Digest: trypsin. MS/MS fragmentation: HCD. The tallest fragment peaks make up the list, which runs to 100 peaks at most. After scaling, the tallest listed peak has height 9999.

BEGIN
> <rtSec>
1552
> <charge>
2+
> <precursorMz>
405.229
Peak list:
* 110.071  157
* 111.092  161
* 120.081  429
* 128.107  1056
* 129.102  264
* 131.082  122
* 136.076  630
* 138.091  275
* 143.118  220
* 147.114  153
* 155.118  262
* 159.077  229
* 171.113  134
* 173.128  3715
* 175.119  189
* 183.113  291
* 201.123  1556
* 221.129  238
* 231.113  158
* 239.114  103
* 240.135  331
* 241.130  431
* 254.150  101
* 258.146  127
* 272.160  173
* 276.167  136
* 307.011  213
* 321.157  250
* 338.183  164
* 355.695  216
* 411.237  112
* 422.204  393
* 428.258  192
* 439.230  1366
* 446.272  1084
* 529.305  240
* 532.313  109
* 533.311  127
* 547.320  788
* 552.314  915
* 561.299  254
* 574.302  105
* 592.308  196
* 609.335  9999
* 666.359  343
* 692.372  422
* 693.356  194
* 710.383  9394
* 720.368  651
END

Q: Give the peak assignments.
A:
  609.335 y5
  173.128 a2
  201.123 b2
  439.230 y3
  136.076 Imm-Y
  422.204 y3-17
  183.113 b2-18
  143.118 internal-AV-28
  592.308 y5-17
  175.119 y1
  272.160 b3
  276.167 y2
  171.113 internal-AV
  254.150 b3-18

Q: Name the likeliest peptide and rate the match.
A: SIAVYTR
Probability: 95%